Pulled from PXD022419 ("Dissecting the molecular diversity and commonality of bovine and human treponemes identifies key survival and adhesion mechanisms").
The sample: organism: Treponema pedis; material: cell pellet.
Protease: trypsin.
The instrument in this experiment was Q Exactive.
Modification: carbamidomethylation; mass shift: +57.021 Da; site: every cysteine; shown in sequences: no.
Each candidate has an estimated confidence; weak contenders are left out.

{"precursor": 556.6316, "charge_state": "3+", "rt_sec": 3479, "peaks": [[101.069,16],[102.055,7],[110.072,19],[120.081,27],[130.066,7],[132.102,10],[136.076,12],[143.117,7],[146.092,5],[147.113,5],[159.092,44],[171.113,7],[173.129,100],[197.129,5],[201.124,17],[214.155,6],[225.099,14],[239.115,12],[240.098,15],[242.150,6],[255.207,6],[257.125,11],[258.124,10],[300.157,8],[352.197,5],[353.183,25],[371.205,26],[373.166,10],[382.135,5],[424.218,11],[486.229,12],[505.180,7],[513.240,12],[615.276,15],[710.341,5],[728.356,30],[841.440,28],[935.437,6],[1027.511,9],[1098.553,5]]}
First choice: SLQQIAWLLEDHSK (very high, 99%)
Modified residues: none
Elemental formula: C75H118N20O23
Calculated mass: 1666.8679 Da
Mass error: +3.1 ppm
Intensity explained: 63%
Source protein: Pyruvate, phosphate dikinase (TPE_0041, S6A7R4)
Protein positions: 284-297
Stretches of unproven order: S1-L2, Q3-I5, H12-S13
Identified fragments: 102.055 is E immonium, 110.072 is H immonium, 147.113 is y1+, 159.092 is W immonium, 173.129 is a2+, 201.124 is b2+, 214.155 is internal LQ-CO, 225.099 is internal HS, 242.150 is internal LQ, 257.125 is internal QQ, 258.124 is internal AW, 371.205 is y3+, 382.135 is internal EDH, 486.229 is y4+, 615.276 is y5+, 710.341 is y6-H2O+, 728.356 is y6+, 841.440 is y7+, 1027.511 is y8+, 1098.553 is y9+